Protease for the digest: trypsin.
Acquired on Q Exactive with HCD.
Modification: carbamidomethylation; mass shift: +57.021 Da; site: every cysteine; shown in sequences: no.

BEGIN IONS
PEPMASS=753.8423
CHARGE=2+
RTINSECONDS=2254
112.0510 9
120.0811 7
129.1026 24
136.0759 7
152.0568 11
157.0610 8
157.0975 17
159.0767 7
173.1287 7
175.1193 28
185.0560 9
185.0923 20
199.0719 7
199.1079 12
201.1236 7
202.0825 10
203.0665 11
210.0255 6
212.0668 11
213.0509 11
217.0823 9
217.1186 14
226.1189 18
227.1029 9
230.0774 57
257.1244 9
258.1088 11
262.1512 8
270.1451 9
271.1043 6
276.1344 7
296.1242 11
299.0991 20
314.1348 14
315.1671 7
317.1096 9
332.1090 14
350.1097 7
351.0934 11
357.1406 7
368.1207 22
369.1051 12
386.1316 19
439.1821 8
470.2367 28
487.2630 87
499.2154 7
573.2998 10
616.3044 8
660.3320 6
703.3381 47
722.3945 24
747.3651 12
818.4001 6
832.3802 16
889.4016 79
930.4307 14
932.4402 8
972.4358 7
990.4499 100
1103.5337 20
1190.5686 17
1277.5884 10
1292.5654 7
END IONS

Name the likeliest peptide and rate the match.
DNSSLTGESEPQSR
Posterior probability: 99%

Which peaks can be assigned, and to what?
159.0767 internal TG, 173.1287 internal SL-CO, 175.1193 y1, 199.0719 internal ES-H2O, 199.1079 internal EP-CO, 201.1236 internal SL, 202.0825 a2, 212.0668 b2-H2O, 213.0509 b2-NH3, 217.0823 internal ES, 226.1189 internal PQ, 227.1029 internal EP, 230.0774 b2, 262.1512 y2, 296.1242 internal SEP-H2O, 299.0991 b3-H2O, 314.1348 internal SEP, 317.1096 b3, 386.1316 b4-H2O, 470.2367 y4-NH3, 487.2630 y4, 499.2154 b5-H2O, 616.3044 y5, 703.3381 y6, 832.3802 y7, 889.4016 y8, 972.4358 y9-H2O, 990.4499 y9, 1103.5337 y10, 1190.5686 y11, 1277.5884 y12

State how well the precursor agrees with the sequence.
Compared with the calculated m/z (753.8370), the error amounts to +7.1 ppm.